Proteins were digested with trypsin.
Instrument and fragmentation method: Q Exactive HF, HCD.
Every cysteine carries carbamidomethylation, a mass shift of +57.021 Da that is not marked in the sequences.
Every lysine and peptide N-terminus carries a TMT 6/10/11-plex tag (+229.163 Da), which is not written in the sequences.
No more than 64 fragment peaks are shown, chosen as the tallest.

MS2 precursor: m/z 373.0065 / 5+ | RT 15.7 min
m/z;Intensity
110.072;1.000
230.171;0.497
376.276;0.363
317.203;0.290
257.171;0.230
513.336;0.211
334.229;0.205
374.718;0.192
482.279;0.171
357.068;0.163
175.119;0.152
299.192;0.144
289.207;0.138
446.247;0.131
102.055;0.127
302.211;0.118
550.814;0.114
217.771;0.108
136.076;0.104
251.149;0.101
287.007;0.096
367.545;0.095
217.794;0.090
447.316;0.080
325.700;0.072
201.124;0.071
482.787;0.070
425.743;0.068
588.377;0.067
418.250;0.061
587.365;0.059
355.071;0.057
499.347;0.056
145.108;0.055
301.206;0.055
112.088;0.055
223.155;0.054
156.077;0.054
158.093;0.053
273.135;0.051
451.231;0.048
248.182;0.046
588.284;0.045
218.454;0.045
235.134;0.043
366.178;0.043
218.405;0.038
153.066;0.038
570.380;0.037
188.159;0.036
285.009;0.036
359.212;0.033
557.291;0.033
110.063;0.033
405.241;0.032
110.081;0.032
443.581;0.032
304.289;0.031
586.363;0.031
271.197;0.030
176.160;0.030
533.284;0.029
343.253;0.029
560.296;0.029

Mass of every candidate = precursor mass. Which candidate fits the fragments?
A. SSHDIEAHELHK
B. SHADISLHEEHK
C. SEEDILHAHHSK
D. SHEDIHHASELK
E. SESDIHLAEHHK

Candidate E, SESDIHLAEHHK.

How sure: 0.99
Fragment annotation: 376.276: y1+ +K, 513.336: y2+ +H, 257.171: y2++, 325.700: y3++ +H, 425.743: y5++ +AE, 482.279: y6++ +L, 550.814: y7++ +H, 367.545: y7+++, 405.241: y8+++ +I, 443.581: y9+++ +D, 317.203: b1+ +S, 446.247: b2+ +E, 533.284: b3+ +S, 289.207: a1+, 418.250: a2+, 223.155: int IH-CO, 251.149: int IH, 366.178: int DIH, 451.231: int HLAE, 102.055: imm(E), 110.072: imm(H), 230.171: cleaved tag